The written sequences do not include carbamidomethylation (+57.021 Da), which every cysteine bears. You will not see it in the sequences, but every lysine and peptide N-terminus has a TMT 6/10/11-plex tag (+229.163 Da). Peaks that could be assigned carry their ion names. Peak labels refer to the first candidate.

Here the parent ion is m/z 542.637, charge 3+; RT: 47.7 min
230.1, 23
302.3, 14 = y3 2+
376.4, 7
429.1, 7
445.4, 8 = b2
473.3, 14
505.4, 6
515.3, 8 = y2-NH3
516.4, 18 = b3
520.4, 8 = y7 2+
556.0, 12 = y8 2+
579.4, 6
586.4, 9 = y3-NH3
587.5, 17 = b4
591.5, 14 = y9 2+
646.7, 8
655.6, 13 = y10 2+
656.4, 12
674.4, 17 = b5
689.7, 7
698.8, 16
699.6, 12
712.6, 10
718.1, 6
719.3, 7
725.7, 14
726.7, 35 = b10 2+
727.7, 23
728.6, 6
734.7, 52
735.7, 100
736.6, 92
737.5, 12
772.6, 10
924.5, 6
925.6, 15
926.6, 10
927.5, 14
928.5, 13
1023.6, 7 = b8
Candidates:
1) SQAASYGEAKR [0.99]
Modifications: only the fixed ones
Theoretical neutral mass: 1624.8939 Da
Matched intensity: 26%
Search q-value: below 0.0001
Taxon: Mus musculus
Observed mass: 1624.889 Da

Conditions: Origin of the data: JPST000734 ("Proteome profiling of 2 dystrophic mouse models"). The sample is from Mus musculus. The proteins were cleaved with trypsin. Fragmentation: CID; instrument: Q Exactive. Fragments were measured at unit resolution, so match them within 0.5 m/z.